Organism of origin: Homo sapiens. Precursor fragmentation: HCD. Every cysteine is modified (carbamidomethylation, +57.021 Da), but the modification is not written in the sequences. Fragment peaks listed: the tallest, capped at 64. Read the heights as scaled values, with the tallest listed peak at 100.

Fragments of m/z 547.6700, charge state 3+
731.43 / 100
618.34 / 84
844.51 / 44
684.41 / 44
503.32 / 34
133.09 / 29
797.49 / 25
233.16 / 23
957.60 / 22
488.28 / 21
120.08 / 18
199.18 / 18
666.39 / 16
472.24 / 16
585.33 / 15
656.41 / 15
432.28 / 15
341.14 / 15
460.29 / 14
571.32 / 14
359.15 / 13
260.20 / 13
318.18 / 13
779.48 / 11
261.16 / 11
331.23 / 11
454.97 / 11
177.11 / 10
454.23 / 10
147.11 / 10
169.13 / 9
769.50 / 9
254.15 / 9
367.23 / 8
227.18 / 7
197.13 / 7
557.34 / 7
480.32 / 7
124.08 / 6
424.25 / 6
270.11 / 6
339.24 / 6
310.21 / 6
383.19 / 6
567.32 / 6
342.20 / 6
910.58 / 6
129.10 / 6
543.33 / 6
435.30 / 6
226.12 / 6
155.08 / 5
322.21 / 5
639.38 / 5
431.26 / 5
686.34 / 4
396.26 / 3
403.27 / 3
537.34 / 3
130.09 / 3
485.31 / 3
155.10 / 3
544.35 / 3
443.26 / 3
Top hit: IFGLGPVLLLDATALK
Assignment confidence: secure, 99%
Modified residues: none
Formula: C79H133N17O20
Calculated monoisotopic mass: 1639.9913 Da
Cleavages seen: 14 of 15
Taxon: Homo sapiens
Neutral mass: 1639.988 Da
Order not shown by the fragments: I1-F2
Fragment ions: [(147.11, "y1+"), (260.20, "y2+"), (331.23, "y3+"), (432.28, "y4+"), (503.32, "y5+"), (618.34, "y6+"), (731.43, "y7+"), (844.51, "y8+"), (957.60, "y9+"), (261.16, "b2+"), (318.18, "b3+"), (431.26, "b4+"), (488.28, "b5+"), (585.33, "b6+"), (684.41, "b7+"), (797.49, "b8+"), (910.58, "b9+"), (129.10, "y1-H2O+"), (130.09, "y1-NH3+"), (485.31, "y5-H2O+"), (567.32, "b6-H2O+"), (666.39, "b7-H2O+"), (779.48, "b8-H2O+"), (233.16, "a2+"), (403.27, "a4+"), (460.29, "a5+"), (656.41, "a7+"), (769.50, "a8+"), (155.08, "internal-GP"), (169.13, "internal-PV-CO"), (197.13, "internal-PV"), (199.18, "internal-LL-CO"), (227.18, "internal-LL"), (254.15, "internal-GPV"), (310.21, "internal-PVL"), (342.20, "internal-LLD"), (359.15, "internal-DATA"), (367.23, "internal-LGPV"), (120.08, "Imm-F")]